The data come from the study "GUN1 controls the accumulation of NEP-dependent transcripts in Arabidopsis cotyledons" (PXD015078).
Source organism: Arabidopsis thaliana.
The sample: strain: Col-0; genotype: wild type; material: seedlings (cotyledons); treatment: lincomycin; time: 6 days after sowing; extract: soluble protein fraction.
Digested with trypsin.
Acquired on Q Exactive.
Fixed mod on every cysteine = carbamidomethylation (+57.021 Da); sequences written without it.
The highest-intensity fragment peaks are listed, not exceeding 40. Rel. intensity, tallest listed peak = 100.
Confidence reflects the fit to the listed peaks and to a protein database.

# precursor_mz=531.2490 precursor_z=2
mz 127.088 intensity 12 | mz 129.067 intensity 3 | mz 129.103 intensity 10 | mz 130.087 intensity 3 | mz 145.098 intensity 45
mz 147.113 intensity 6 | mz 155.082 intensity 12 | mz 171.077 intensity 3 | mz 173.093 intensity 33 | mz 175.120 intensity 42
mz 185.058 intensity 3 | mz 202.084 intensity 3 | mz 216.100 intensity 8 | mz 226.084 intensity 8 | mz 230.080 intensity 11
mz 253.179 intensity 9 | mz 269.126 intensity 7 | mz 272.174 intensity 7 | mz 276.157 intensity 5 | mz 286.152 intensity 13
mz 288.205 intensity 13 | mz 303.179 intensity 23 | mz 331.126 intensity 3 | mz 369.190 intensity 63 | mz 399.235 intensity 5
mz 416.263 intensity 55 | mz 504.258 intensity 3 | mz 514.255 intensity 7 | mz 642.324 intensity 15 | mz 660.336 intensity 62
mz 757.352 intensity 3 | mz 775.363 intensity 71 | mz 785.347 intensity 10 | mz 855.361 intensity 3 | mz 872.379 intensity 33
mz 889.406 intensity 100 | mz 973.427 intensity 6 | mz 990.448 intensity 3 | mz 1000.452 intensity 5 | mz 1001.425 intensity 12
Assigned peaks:
145.10 a2
155.08 b2-H2O
173.09 b2
175.12 y1
202.08 int ND-CO
216.10 int TN
230.08 int ND
269.13 b3-H2O
286.15 y2-NH3
303.18 y2
331.13 int TND
399.24 y3-NH3
416.26 y3
642.32 y5-H2O
660.34 y5
757.35 y6-H2O
775.36 y6
872.38 y7-NH3
889.41 y7
973.43 y8-NH3
990.45 y8
Candidates, best first:
  ATNDEDLQR, probability 0.99
Mods: none
Formula: C41H68N14O19
Calculated monoisotopic mass: 1060.4785 Da
Mass error: +4.6 ppm
Explained intensity: 75%
Backbone bonds with an ion: 7 of 8
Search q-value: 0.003
Precursor neutral mass: 1060.483 Da
Specificity: one end was not made by the enzyme